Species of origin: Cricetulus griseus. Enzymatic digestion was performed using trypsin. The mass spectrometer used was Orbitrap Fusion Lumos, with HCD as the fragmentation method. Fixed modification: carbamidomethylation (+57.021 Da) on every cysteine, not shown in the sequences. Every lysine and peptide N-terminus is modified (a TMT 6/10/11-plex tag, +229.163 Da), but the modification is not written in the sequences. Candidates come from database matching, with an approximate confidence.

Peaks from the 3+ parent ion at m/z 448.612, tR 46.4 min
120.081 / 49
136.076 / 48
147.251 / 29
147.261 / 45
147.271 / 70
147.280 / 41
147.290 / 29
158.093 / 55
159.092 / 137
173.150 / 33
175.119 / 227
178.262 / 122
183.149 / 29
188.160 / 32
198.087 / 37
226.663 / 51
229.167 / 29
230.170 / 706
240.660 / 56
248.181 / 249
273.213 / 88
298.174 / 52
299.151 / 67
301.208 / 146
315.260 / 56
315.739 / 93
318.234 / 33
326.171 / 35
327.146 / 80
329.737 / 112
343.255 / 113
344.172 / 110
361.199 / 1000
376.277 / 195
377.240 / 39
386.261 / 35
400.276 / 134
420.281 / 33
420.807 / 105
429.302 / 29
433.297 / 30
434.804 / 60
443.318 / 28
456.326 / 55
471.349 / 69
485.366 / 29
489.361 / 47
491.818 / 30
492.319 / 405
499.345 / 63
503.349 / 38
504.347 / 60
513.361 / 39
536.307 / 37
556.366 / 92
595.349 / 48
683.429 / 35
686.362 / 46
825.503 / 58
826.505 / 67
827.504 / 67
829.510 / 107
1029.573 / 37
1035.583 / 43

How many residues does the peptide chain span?
A total of 7 residues.

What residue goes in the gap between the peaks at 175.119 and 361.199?
The two peaks differ by 186.080; this matches tryptophan (W), residue mass 186.079.

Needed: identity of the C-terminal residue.
Residue: arginine (R).

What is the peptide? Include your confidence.
AKPLDWR
Confidence: strong

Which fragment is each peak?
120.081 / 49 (?)
136.076 / 48 (?)
147.251 / 29 (?)
147.261 / 45 (?)
147.271 / 70 (?)
147.280 / 41 (?)
147.290 / 29 (?)
158.093 / 55 (y1-NH3)
159.092 / 137 (W immonium)
173.150 / 33 (?)
175.119 / 227 (y1)
178.262 / 122 (?)
183.149 / 29 (?)
188.160 / 32 (?)
198.087 / 37 (?)
226.663 / 51 (?)
229.167 / 29 (?)
230.170 / 706 (tag ion)
240.660 / 56 (?)
248.181 / 249 (?)
273.213 / 88 (a1)
298.174 / 52 (?)
299.151 / 67 (?)
301.208 / 146 (b1)
315.260 / 56 (?)
315.739 / 93 (?)
318.234 / 33 (?)
326.171 / 35 (int PLD)
327.146 / 80 (?)
329.737 / 112 (b2(2+))
343.255 / 113 (?)
344.172 / 110 (y2-NH3)
361.199 / 1000 (y2)
376.277 / 195 (?)
377.240 / 39 (?)
386.261 / 35 (?)
400.276 / 134 (?)
420.281 / 33 (?)
420.807 / 105 (?)
429.302 / 29 (?)
433.297 / 30 (?)
434.804 / 60 (b4(2+))
443.318 / 28 (?)
456.326 / 55 (?)
471.349 / 69 (?)
485.366 / 29 (?)
489.361 / 47 (?)
491.818 / 30 (?)
492.319 / 405 (b5(2+))
499.345 / 63 (?)
503.349 / 38 (?)
504.347 / 60 (?)
513.361 / 39 (?)
536.307 / 37 (?)
556.366 / 92 (?)
595.349 / 48 (?)
683.429 / 35 (int KPLD)
686.362 / 46 (y5)
825.503 / 58 (?)
826.505 / 67 (?)
827.504 / 67 (?)
829.510 / 107 (?)
1029.573 / 37 (?)
1035.583 / 43 (?)

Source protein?
tRNA-splicing endonuclease subunit Sen34 (Tsen34, A0A061HYN7), residues 216 to 222 (other genes whose proteins hold it: 1).

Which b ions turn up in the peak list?
b1, b2, b4 and b5.